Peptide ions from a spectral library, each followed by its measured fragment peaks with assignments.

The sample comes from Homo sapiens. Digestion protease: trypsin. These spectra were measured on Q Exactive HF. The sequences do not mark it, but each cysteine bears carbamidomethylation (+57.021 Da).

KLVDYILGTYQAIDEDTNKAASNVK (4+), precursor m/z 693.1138
Peak: 110.07 / 84
Peak: 113.06 / 74
Peak: 120.08 / 483
Peak: 128.11 / 64
Peak: 129.10 / 618 = y1-H2O
Peak: 130.09 / 155 = y1-NH3
Peak: 136.08 / 999 = imm. Y
Peak: 147.11 / 351 = y1
Peak: 157.13 / 184
Peak: 159.08 / 87
Peak: 169.13 / 84
Peak: 171.11 / 63
Peak: 173.13 / 74
Peak: 175.12 / 164
Peak: 181.10 / 90
Peak: 185.13 / 88
Peak: 187.11 / 127
Peak: 190.05 / 63
Peak: 197.13 / 69
Peak: 199.18 / 341
Peak: 200.10 / 70
Peak: 201.12 / 192
Peak: 202.08 / 131
Peak: 207.11 / 84
Peak: 215.14 / 97
Peak: 216.10 / 157
Peak: 217.08 / 65
Peak: 227.18 / 137
Peak: 228.14 / 81
Peak: 229.12 / 118
Peak: 233.17 / 146
Peak: 235.11 / 75
Peak: 237.12 / 71
Peak: 242.15 / 69
Peak: 245.08 / 100
Peak: 246.16 / 111
Peak: 256.13 / 257
Peak: 259.10 / 109
Peak: 260.20 / 62
Peak: 278.15 / 94
Peak: 292.13 / 124
Peak: 329.18 / 76
Peak: 330.18 / 74
Peak: 365.19 / 188
Peak: 369.21 / 154
Peak: 398.21 / 127
Peak: 416.22 / 75
Peak: 447.26 / 65 = y4
Peak: 478.27 / 150
Peak: 518.30 / 82 = y5
Peak: 529.25 / 90
Peak: 588.80 / 103 = y11²⁺
Peak: 589.32 / 199 = y6
Peak: 619.35 / 186 = b5
Peak: 620.34 / 84
Peak: 646.31 / 208 = y12²⁺
Peak: 675.35 / 183
Peak: 679.33 / 66
Peak: 702.85 / 228 = y13²⁺
Peak: 717.43 / 77 = y7
Peak: 732.43 / 340 = b6
Peak: 738.37 / 389 = y14²⁺
Peak: 783.41 / 79
Peak: 793.41 / 106 = y15-H2O²⁺
Peak: 793.89 / 180 = y15-NH3²⁺
Peak: 802.40 / 130 = y15²⁺
Peak: 829.49 / 90
Peak: 829.94 / 147
Peak: 831.47 / 88 = y8
Peak: 839.95 / 94
Peak: 840.48 / 394
Peak: 845.53 / 132 = b7
Peak: 858.46 / 81
Peak: 865.46 / 138
Peak: 866.44 / 97
Peak: 869.51 / 332
Peak: 875.45 / 69
Peak: 884.45 / 67
Peak: 897.48 / 154
Peak: 902.54 / 83 = b8
Peak: 925.98 / 163
Peak: 926.50 / 383
Peak: 931.00 / 68
Peak: 932.53 / 100 = y9
Peak: 962.99 / 116
Peak: 982.53 / 77
Peak: 983.04 / 140
Peak: 985.58 / 135 = b9-H2O
Peak: 986.57 / 77 = b9-NH3
Peak: 987.56 / 80 = b9-NH3 isotope
Peak: 1003.58 / 135 = b9
Peak: 1007.52 / 62
Peak: 1016.57 / 71
Peak: 1027.63 / 235
Peak: 1043.61 / 72
Peak: 1047.54 / 87 = y10
Peak: 1157.65 / 110
Peak: 1176.59 / 68 = y11
Peak: 1224.69 / 66
Peak: 1291.62 / 195 = y12
Chance of being right: 0.99

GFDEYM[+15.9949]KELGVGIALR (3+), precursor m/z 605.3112
Peak: 110.07 / 85
Peak: 115.09 / 52
Peak: 120.08 / 999 = imm. F
Peak: 127.09 / 72
Peak: 129.10 / 512
Peak: 130.07 / 70
Peak: 130.09 / 181
Peak: 136.08 / 389 = imm. Y
Peak: 143.12 / 47
Peak: 147.11 / 350
Peak: 155.08 / 145
Peak: 157.13 / 168
Peak: 158.09 / 59 = y1-NH3
Peak: 159.09 / 56
Peak: 162.09 / 54
Peak: 173.13 / 385
Peak: 175.12 / 272 = y1
Peak: 177.10 / 306 = a2
Peak: 183.15 / 284
Peak: 185.13 / 93
Peak: 187.11 / 222
Peak: 191.12 / 61
Peak: 197.13 / 64
Peak: 201.09 / 67
Peak: 201.12 / 141
Peak: 205.10 / 90 = b2
Peak: 207.11 / 198
Peak: 211.14 / 145
Peak: 215.10 / 54
Peak: 215.14 / 390
Peak: 217.10 / 59
Peak: 235.11 / 177
Peak: 243.13 / 319
Peak: 244.17 / 149
Peak: 245.08 / 55
Peak: 256.17 / 57
Peak: 260.20 / 85
Peak: 262.14 / 54
Peak: 271.18 / 44 = y2-NH3
Peak: 272.13 / 66
Peak: 288.20 / 377 = y2
Peak: 314.17 / 98
Peak: 330.18 / 78
Peak: 359.24 / 58 = y3
Peak: 403.23 / 44
Peak: 442.28 / 50
Peak: 472.33 / 74 = y4
Peak: 502.31 / 59
Peak: 529.35 / 287 = y5
Peak: 562.28 / 43
Peak: 587.29 / 73
Peak: 588.28 / 110
Peak: 631.34 / 66
Peak: 632.34 / 75
Peak: 658.35 / 82
Peak: 658.85 / 138
Peak: 673.32 / 57
Peak: 685.44 / 210 = y7
Peak: 690.35 / 63
Peak: 706.44 / 273
Peak: 714.89 / 47
Peak: 715.39 / 108
Peak: 732.39 / 268
Peak: 733.39 / 353
Peak: 743.43 / 49
Peak: 750.91 / 84
Peak: 785.92 / 53
Peak: 786.43 / 206
Peak: 798.36 / 60
Peak: 798.54 / 72
Peak: 803.43 / 46
Peak: 819.50 / 44
Peak: 843.42 / 44
Peak: 844.42 / 102
Peak: 850.94 / 54
Peak: 861.43 / 173
Peak: 862.44 / 362
Peak: 890.58 / 49
Peak: 891.56 / 53
Peak: 898.49 / 48
Peak: 927.57 / 69 = y9
Peak: 974.52 / 84
Peak: 975.52 / 262
Peak: 986.46 / 44
Peak: 991.50 / 44
Peak: 1010.57 / 51
Peak: 1044.54 / 60
Peak: 1057.49 / 49
Peak: 1062.55 / 210
Peak: 1110.64 / 49
Peak: 1111.65 / 73
Peak: 1115.60 / 43
Peak: 1116.61 / 53
Peak: 1170.59 / 51
Peak: 1240.67 / 63
Peak: 1245.64 / 55
Peak: 1312.66 / 53
Peak: 1315.67 / 62
Peak: 1316.69 / 96
Peak: 1403.76 / 50
Chance of being right: 0.99

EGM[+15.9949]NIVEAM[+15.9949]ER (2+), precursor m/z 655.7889
Peak: 110.07 / 162
Peak: 120.08 / 67
Peak: 129.10 / 584
Peak: 130.09 / 118
Peak: 136.08 / 135
Peak: 147.11 / 180
Peak: 158.09 / 54 = y1-NH3
Peak: 169.13 / 60
Peak: 175.12 / 328 = y1
Peak: 187.07 / 60 = b2
Peak: 197.13 / 50
Peak: 200.14 / 59
Peak: 216.13 / 45
Peak: 223.16 / 52
Peak: 231.09 / 81
Peak: 234.15 / 130
Peak: 235.08 / 111
Peak: 248.11 / 70
Peak: 251.15 / 50
Peak: 252.11 / 158
Peak: 258.15 / 47
Peak: 262.09 / 98
Peak: 269.13 / 45
Peak: 276.11 / 173
Peak: 277.10 / 104
Peak: 294.12 / 127
Peak: 304.16 / 52 = y2
Peak: 305.18 / 69
Peak: 316.10 / 432 = b3-H2O
Peak: 319.11 / 44 = int GM[+15.9949]N
Peak: 334.11 / 122 = b3
Peak: 360.20 / 44
Peak: 365.19 / 49
Peak: 366.14 / 85
Peak: 385.12 / 181
Peak: 389.19 / 50
Peak: 402.14 / 136
Peak: 403.13 / 45
Peak: 407.21 / 42
Peak: 430.14 / 270 = b4-H2O
Peak: 431.12 / 165 = b4-NH3
Peak: 434.21 / 58
Peak: 448.15 / 75 = b4
Peak: 451.21 / 47
Peak: 452.21 / 48
Peak: 458.24 / 157 = y4-CH4SO
Peak: 473.28 / 49
Peak: 479.22 / 57
Peak: 497.23 / 41
Peak: 498.20 / 172
Peak: 515.23 / 74
Peak: 516.21 / 88
Peak: 522.23 / 235 = y4
Peak: 533.24 / 54 = a5
Peak: 543.22 / 205 = b5-H2O
Peak: 544.22 / 56
Peak: 558.37 / 47
Peak: 561.24 / 58 = b5
Peak: 569.27 / 45
Peak: 577.34 / 88
Peak: 587.28 / 364 = y5-CH4SO
Peak: 589.35 / 46
Peak: 597.27 / 70
Peak: 602.33 / 48
Peak: 624.81 / 132
Peak: 633.26 / 49 = y5-H2O
Peak: 637.80 / 588
Peak: 646.37 / 167
Peak: 646.80 / 303
Peak: 651.28 / 504 = y5
Peak: 659.32 / 54
Peak: 661.37 / 43
Peak: 686.35 / 867 = y6-CH4SO
Peak: 696.33 / 48
Peak: 718.39 / 42
Peak: 727.32 / 59
Peak: 731.37 / 53
Peak: 745.40 / 42
Peak: 750.35 / 999 = y6
Peak: 760.33 / 107
Peak: 789.45 / 49
Peak: 790.46 / 75
Peak: 799.43 / 161 = y7-CH4SO
Peak: 804.39 / 58
Peak: 840.41 / 80
Peak: 863.43 / 169 = y7
Peak: 873.41 / 50
Peak: 890.44 / 177
Peak: 902.54 / 81
Peak: 903.54 / 201
Peak: 913.48 / 232 = y8-CH4SO
Peak: 927.54 / 71
Peak: 969.45 / 63
Peak: 977.47 / 188 = y8
Peak: 1015.62 / 54
Peak: 1016.62 / 180
Peak: 1040.61 / 48
Peak: 1070.49 / 251
Peak: 1084.54 / 59
Peak: 1183.59 / 77
Chance of being right: 0.99